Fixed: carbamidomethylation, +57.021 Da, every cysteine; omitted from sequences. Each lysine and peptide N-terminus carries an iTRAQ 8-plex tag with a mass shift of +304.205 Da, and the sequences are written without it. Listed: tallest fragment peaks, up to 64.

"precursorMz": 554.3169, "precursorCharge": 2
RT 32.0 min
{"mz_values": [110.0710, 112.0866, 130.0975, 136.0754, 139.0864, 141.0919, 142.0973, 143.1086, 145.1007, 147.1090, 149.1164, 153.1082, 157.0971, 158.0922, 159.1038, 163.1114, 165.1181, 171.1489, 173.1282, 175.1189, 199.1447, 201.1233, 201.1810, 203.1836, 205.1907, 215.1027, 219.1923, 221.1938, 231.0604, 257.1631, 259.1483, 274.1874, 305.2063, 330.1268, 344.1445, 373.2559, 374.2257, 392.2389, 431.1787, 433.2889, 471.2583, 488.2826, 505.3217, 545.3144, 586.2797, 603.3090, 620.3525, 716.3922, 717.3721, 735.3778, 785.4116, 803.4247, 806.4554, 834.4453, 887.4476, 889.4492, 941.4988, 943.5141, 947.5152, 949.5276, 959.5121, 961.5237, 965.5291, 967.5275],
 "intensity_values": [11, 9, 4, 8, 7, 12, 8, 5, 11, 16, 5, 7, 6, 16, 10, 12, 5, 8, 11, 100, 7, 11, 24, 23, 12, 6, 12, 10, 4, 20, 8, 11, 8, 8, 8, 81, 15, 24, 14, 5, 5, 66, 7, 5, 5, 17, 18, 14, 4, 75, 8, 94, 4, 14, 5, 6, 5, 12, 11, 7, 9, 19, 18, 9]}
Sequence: SIDDVVR (prob. 99%)
Formula: C40[13C]7H82N13[15N]O16; Calculated monoisotopic mass: 1106.6238 Da; Precursor error: -4.1 ppm; Share of listed intensity explained: 53%; Bond coverage: 6 of 6; Observed mass: 1106.619 Da; Residues the ladder does not order: none
What each peak is: 175.1189 -> y1 | 274.1874 -> y2 | 373.2559 -> y3 | 488.2826 -> y4 | 603.3090 -> y5 | 716.3922 -> y6 | 392.2389 -> b1 | 505.3217 -> b2 | 620.3525 -> b3 | 735.3778 -> b4 | 834.4453 -> b5 | 158.0922 -> y1-NH3 | 257.1631 -> y2-NH3 | 471.2583 -> y4-NH3 | 586.2797 -> y5-NH3 | 717.3721 -> b4-H2O | 806.4554 -> a5 | 545.3144 -> p-H2O 2+ | 171.1489 -> internal VV-CO | 199.1447 -> internal VV | 215.1027 -> internal DV | 231.0604 -> internal DD | 330.1268 -> internal DDV | 344.1445 -> internal IDD | 112.0866 -> immonium R-NH3

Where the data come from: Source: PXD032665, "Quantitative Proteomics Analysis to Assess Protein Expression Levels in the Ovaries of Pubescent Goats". The sample was taken from Capra hircus. Sample conditions: strain: Anhui white goat; material: ovary; itraq mix: prepubertal and pubertal ovaries. enzyme=trypsin. Instrument for these spectra: Q Exactive HF.